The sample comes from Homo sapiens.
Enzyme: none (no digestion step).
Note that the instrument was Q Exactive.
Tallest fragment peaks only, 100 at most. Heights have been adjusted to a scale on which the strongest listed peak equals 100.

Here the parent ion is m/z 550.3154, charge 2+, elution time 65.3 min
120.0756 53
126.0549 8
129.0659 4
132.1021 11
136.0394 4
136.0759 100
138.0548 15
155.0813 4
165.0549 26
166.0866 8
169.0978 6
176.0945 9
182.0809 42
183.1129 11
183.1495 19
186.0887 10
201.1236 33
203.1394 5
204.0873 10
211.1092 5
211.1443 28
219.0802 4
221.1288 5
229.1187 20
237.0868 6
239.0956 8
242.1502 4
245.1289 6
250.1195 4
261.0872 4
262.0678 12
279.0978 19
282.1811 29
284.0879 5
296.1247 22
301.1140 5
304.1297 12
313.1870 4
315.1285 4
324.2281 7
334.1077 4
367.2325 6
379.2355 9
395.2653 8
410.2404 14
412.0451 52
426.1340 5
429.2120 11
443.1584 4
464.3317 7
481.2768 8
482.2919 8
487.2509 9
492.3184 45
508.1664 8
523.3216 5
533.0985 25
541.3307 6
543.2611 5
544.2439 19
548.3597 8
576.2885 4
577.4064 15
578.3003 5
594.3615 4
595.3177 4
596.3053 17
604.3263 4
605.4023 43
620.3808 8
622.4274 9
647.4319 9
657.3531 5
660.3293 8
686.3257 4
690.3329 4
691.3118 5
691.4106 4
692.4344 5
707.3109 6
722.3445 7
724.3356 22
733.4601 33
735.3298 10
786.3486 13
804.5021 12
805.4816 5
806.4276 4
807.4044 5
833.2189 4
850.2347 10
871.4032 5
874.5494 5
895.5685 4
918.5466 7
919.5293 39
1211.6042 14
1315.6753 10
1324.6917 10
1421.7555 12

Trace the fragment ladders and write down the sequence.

Precursor neutral mass is 1098.616 Da (m/z 550.3154, charge state 2+).

b series from the N-terminal end, starting value H+ (1.007):
b2 211.1443: +210.1370 = a gap (could be L/I + P, in either order)
b3 324.2281: +113.0838 = L/I
b5 492.3184: +168.0903 = a gap (could be A + P, in either order)
b6 605.4023: +113.0839 = L/I
b7 733.4601: +128.0578 = Q
b8 804.5021: +71.0420 = A
b9 918.5466: +114.0445 = N
The gap from the last b ion to the whole peptide (MH+, less water) is 163.07, which corresponds to Y

Result: [210.1370 Da]L[168.0903 Da]LQANY, incomplete where a mass is shown. Read L as L or I.

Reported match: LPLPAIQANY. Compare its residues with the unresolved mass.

The gap of 210.1370 is LP, calculated 210.137.
The gap of 168.0903 is PA, calculated 168.090.
Its calculated mass is 1098.607 Da, and the precursor gives 1098.616.

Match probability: 0.99
Peak assignments: imm(Y) at 136.0759; b5 at 492.3184; b6 at 605.4023; y1 at 182.0809; b7 at 733.4601; internal LPA at 282.1811; b2 at 211.1443; y2 at 296.1247; y2-NH3 at 279.0978; a2 at 183.1495; a6 at 577.4064; internal PAIQ at 410.2404; b8 at 804.5021; internal PLPA at 379.2355; internal PAIQA at 481.2768; internal PLPAIQ at 620.3808; internal LPAI at 395.2653; b3 at 324.2281; b9 at 918.5466; internal AIQ at 313.1870; internal PAIQAN at 595.3177